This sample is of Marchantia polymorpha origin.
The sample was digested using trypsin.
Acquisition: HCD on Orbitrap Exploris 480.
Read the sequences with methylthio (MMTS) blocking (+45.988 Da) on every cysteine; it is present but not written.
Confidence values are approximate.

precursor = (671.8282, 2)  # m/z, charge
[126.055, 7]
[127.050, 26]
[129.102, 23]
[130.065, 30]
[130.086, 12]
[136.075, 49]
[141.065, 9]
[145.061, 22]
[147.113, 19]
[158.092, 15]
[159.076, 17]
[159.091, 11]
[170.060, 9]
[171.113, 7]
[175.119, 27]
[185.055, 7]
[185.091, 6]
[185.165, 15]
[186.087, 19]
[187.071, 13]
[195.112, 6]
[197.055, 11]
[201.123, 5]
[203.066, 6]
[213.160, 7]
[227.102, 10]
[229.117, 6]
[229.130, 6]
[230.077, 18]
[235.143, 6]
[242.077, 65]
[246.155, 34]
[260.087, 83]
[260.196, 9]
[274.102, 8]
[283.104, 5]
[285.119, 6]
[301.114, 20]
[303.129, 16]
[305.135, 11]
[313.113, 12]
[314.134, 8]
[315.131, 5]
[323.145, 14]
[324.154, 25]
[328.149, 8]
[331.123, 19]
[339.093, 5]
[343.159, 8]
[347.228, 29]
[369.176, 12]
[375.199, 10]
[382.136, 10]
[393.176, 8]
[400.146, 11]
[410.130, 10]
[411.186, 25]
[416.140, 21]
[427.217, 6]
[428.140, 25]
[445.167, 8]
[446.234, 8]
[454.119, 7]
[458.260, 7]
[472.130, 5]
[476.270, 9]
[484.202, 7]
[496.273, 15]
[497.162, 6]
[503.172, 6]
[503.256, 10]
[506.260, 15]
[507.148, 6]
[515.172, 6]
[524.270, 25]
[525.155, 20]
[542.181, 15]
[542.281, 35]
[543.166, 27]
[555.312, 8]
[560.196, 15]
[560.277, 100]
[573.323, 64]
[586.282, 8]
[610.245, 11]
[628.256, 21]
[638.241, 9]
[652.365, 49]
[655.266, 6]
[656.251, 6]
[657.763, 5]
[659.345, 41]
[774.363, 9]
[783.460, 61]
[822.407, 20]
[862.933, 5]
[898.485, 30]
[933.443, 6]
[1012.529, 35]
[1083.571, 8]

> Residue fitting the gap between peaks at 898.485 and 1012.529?
The observed gap, 114.044, agrees with the residue mass of asparagine (N), 114.043.

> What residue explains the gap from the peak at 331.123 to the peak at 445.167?
A difference of 114.044 is observed; it matches asparagine (N), residue mass 114.043.

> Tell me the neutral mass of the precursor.
In daltons, 1341.642, from (m/z − 1.00728) × 2.

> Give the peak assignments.
| m/z | ion |
|---|---|
| 147.113 | y_1 |
| 260.196 | y_2 |
| 347.228 | y_3 |
| 476.270 | y_4 |
| 573.323 | y_5 |
| 783.460 | y_7 |
| 898.485 | y_8 |
| 1012.529 | y_9 |
| 1083.571 | y_10 |
| 542.281 | y_10++ |
| 145.061 | b_2 |
| 260.087 | b_3 |
| 331.123 | b_4 |
| 445.167 | b_5 |
| 560.196 | b_6 |
| 129.102 | y_1-H2O |
| 130.086 | y_1-NH3 |
| 458.260 | y_4-H2O |
| 555.312 | y_5-H2O |
| 652.365 | y_6-H2O |
| 127.050 | b_2-H2O |
| 242.077 | b_3-H2O |
| 313.113 | b_4-H2O |
| 428.140 | b_5-NH3 |
| 542.181 | b_6-H2O |
| 543.166 | b_6-NH3 |
| 655.266 | b_7-H2O |
| 656.251 | b_7-NH3 |
| 303.129 | a_4 |
| 158.092 | internal AN-CO |
| 159.076 | internal DA-CO |
| 185.055 | internal SD-H2O |
| 186.087 | internal AN |
| 187.071 | internal DA |
| 195.112 | internal PP |
| 201.123 | internal SL |
| 203.066 | internal SD |
| 227.102 | internal PE |
| 229.117 | internal DI |
| 230.077 | internal ND |
| 274.102 | internal SDA |
| 301.114 | internal DAN |
| 314.134 | internal PES |
| 324.154 | internal PPE |
| 343.159 | internal NDI |
| 411.186 | internal PPES |
| 416.140 | internal DAND |
| 427.217 | internal PESL |
| 524.270 | internal PPESL |

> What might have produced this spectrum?
GSDANDIPPESLK
Confidence: very strong

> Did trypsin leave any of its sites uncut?
Zero missed sites.

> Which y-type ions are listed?
y1, y2, y3, y4, y5, y7, y8, y9 and y10.

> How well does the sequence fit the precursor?
Expected m/z 671.8279; deviation +0.5 ppm.

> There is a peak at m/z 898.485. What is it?
Ion: y_8. m/z: 898.485. Corresponds to the last 8 residues (DIPPESLK), charge 1+.